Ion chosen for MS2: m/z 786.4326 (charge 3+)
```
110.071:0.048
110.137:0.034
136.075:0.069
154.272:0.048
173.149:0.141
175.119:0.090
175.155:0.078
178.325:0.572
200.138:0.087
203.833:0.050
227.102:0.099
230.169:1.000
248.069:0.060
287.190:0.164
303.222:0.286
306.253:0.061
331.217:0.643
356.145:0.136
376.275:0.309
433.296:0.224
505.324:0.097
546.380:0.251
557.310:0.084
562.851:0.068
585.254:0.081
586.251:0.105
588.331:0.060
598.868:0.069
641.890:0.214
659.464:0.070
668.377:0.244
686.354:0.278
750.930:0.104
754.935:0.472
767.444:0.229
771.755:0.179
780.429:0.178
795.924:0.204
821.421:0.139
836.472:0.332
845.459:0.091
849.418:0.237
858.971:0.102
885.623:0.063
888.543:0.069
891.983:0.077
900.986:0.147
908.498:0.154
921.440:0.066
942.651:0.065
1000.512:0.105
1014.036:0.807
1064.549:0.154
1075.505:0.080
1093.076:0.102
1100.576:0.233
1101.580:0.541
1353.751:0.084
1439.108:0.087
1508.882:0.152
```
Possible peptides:
1) [+229.1629]-TPEEYPESAK[+229.1629]VYEK[+229.1629]: firm
Mods: a TMT 6/10/11-plex tag on the N-terminus, a TMT 6/10/11-plex tag on K10 and a TMT 6/10/11-plex tag on K14
Precursor error: -0.5 ppm
Explained intensity: 60%
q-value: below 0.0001
Observed mass: 2356.276 Da
Fragment matches: 136.08: imm. Y, 227.10: internal PE, 230.17: intact tag, 303.22: a1, 331.22: b1, 356.15: internal PEE, 376.28: y1, 505.32: y2, 557.31: b3, 562.85: y5(2+), 641.89: y7(2+), 668.38: y3, 686.35: b4, 754.94: y9(2+), 767.44: y4, 780.43: prec-18(3+), 795.92: b10(2+), 821.42: a5, 836.47: y10(2+), 845.46: b11(2+), 849.42: b5, 891.98: y11-18(2+), 900.99: y11(2+), 1014.04: y13(2+), 1075.51: b7, 1508.88: y9

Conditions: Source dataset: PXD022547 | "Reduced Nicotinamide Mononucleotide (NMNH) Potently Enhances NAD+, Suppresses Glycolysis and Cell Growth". The sample was taken from Homo sapiens. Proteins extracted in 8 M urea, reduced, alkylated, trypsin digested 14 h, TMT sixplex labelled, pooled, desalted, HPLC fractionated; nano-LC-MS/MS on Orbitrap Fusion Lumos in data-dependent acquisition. Conditions of this sample: material: cultured cells. Proteins were proteolysed with trypsin. Instrument: Orbitrap Fusion Lumos; fragmentation: HCD.